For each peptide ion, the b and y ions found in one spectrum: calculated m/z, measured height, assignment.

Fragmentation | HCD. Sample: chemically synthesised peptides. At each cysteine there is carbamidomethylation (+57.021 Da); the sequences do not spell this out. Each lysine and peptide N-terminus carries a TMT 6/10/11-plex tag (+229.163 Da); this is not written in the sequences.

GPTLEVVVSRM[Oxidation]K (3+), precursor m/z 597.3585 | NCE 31
287.192 : 3230 [b1]
340.210 : 308 [y3++]
376.276 : 3691 [y1]
383.726 : 308 [y4++]
433.260 : 308 [y5++]
482.794 : 308 [y6++]
485.292 : 615 [b3]
523.311 : 1846 [y2]
532.328 : 6000 [y7++]
598.376 : 2614 [b4]
634.382 : 3845 [b10++]
653.392 : 154 [y9++]
707.900 : 923 [b11++]
727.419 : 9999 [b5]
752.442 : 3383 [y11++]
766.444 : 461 [y4]
826.487 : 5385 [b6]
865.513 : 461 [y5]
925.556 : 3691 [b7]
964.581 : 308 [y6]
1024.624 : 1077 [b8]
1063.650 : 154 [y7]
1111.656 : 461 [b9]

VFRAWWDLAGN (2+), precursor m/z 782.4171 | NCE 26
133.061 : 500 [y1]
190.082 : 500 [y2]
261.119 : 800 [y3]
329.239 : 700 [b1]
374.203 : 400 [y4]
445.266 : 200 [b5++]
476.307 : 100 [b2]
489.230 : 200 [y5]
538.306 : 700 [b6++]
595.819 : 9999 [b7++]
632.408 : 300 [b3]
652.361 : 2900 [b8++]
675.310 : 200 [y6]
687.880 : 6601 [b9++]
703.445 : 200 [b4]
716.390 : 3798 [b10++]
889.525 : 400 [b5]
1075.604 : 200 [b6]
1235.596 : 200 [y10]
1303.715 : 300 [b8]
1374.752 : 100 [b9]

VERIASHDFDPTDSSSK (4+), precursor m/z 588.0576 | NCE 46
307.695 : 1000 [b3++]
329.239 : 900 [b1]
341.536 : 400 [b7+++]
376.276 : 6098 [y1]
379.879 : 1999 [b8+++]
399.755 : 600 [b5++]
443.271 : 2500 [b6++]
458.281 : 800 [b2]
463.308 : 8500 [y2]
467.244 : 1200 [b10+++]
511.801 : 2500 [b7++]
550.340 : 3999 [y3]
569.314 : 9999 [b8++]
614.382 : 500 [b3]
637.372 : 3899 [y4]
642.849 : 900 [b9++]
700.362 : 4899 [b10++]
752.399 : 2400 [y5]
853.446 : 600 [y6]
1137.621 : 400 [b8]